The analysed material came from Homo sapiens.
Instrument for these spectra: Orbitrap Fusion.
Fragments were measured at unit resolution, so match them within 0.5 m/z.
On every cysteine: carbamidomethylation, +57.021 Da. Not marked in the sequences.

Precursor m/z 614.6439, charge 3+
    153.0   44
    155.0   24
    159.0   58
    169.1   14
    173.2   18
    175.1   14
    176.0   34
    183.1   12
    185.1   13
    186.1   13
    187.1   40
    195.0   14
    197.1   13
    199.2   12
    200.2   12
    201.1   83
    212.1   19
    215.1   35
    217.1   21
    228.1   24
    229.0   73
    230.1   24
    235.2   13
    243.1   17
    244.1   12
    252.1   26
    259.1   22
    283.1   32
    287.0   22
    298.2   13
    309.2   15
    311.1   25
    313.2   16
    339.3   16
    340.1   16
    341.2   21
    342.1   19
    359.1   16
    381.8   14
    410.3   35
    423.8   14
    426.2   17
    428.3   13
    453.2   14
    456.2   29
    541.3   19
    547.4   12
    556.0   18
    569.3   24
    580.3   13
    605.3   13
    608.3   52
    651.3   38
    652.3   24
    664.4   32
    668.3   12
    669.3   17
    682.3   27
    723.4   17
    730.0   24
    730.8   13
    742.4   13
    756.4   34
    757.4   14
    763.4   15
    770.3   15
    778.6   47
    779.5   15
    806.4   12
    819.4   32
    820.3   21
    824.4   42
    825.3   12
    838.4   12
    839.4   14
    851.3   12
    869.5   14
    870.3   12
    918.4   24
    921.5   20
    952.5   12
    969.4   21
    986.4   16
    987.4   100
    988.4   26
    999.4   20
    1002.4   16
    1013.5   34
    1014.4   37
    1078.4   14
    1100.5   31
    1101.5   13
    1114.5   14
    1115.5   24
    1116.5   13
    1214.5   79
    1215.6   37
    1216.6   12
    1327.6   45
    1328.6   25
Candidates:
* SLSAPIFTTS(ph)LNFVEK(+8) (50%)
* SLSAPIFTT(ph)SLNFVEK(+8) (10%)
* SLSAPIFT(ph)TSLNFVEK(+8) (10%)
The peaks do not settle the modification site.
Explained peaks, taking the likeliest candidate:
mz,ion
155.0,y1 +K(+8)
742.4,y12(2+)
201.1,b2 +SL
359.1,b4 +SA
456.2,b5 +P
569.3,b6 +I
918.4,b9 +FTT
183.1,b2-H2O
341.2,b4-H2O
987.4,b10-H3PO4
1100.5,b11-H3PO4
173.2,a2
988.4,b10-H3PO4 isotope
1101.5,b11-H3PO4 isotope